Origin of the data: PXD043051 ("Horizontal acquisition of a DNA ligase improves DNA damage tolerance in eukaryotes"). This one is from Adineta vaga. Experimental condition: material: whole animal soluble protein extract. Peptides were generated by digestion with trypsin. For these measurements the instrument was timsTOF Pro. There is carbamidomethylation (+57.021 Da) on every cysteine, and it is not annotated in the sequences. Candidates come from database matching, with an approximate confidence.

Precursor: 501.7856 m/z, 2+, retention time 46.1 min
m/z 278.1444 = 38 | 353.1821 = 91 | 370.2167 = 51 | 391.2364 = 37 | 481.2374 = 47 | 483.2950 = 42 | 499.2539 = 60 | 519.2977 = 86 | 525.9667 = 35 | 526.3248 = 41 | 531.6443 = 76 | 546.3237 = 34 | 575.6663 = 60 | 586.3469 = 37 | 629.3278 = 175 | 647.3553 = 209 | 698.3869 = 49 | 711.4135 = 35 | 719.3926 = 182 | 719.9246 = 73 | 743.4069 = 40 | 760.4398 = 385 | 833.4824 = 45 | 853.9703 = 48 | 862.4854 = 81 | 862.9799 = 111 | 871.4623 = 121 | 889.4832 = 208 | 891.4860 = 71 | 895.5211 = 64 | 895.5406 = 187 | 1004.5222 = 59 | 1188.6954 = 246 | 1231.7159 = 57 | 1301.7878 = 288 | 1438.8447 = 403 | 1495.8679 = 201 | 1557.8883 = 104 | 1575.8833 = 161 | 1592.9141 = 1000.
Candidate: IELQQIMK (very high)
Formula: C44H79N11O13S | Monoisotopic mass: 1001.5580 Da | Precursor error: -1.3 ppm | Intensity explained: 20% | Backbone bonds with an ion: 5 of 7 | Neutral mass: 1001.557 Da | Order not fixed by the main ion series: I6-K8
Annotated peaks:
- y6+, 760.4398
- y5+, 647.3553
- y7+, 889.4832
- y4+, 519.2977
- int ELQQ, 499.2539
- int LQQI, 483.2950
- y6-NH3+, 743.4069
- y3+, 391.2364